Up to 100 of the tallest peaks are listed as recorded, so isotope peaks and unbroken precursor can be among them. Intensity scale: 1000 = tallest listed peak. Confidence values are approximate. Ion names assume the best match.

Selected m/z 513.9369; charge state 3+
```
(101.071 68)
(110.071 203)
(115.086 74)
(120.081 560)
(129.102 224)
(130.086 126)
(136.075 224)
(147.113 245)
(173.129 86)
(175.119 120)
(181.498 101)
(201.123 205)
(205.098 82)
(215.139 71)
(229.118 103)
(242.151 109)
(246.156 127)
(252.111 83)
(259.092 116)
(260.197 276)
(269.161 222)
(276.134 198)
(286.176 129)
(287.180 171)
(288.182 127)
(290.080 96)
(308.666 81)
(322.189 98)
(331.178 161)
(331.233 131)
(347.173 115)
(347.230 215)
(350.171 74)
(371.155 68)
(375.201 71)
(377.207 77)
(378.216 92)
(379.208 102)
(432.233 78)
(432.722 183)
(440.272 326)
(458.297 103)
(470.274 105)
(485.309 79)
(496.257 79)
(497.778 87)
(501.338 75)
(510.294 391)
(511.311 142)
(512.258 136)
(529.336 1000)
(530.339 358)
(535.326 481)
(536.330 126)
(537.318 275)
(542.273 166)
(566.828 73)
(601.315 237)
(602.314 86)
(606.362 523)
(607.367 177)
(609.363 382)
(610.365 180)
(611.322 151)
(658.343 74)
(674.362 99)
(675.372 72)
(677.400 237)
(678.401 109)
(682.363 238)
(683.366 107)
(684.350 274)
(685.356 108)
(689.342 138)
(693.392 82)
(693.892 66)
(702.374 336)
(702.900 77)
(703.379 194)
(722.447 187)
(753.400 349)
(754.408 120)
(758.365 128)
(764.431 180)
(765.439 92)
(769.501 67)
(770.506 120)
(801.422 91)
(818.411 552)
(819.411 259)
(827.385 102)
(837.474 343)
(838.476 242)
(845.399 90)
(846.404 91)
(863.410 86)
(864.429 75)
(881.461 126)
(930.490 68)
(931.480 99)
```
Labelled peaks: 147.113 [y1 +K], 260.197 [y2 +L], 331.233 [y3 +A], 535.326 [y5 +GF], 606.362 [y6 +A], 677.400 [y7 +A], 764.431 [y8 +S], 322.189 [b3 +LAH], 379.208 [b4 +G], 542.273 [b5 +Y], 689.342 [b6 +F], 863.410 [b8 +SS], 129.102 [y1-H2O], 130.086 [y1-NH3], 758.365 [b7-H2O], 845.399 [b8-H2O], 276.134 [int AGF], 347.173 [int AAGF], 110.071 [H immonium], 120.081 [F immonium], 136.075 [Y immonium], 536.330 [y5 isotope], 607.367 [y6 isotope], 678.401 [y7 isotope], 765.439 [y8 isotope], 846.404 [b8-H2O isotope]
Peptide candidates:
* LAHGYFSSAAGFALK (prob. 99%)
PTMs: none
Chemical formula: C73H106N18O19
Theoretical neutral mass: 1538.7882 Da
Precursor error: +0.5 ppm
Explained intensity: 30%
Bonds covered: 11 of 14
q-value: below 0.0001
Protein: Rhoptry neck protein RON3 (RON3, S8EX30)
Location: 583-597
Taxon: Toxoplasma gondii

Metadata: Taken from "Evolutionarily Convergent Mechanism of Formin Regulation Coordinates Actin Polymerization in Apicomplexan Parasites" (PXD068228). The sample was obtained from Toxoplasma gondii ME49. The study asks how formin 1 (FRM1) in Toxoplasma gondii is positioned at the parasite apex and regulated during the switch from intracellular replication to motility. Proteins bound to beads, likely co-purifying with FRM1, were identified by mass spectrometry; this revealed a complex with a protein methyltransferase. Sample conditions: strain: ME49; extract: in-gel tryptic digest. Proteins were cut into peptides with trypsin. Instrument | Orbitrap Eclipse.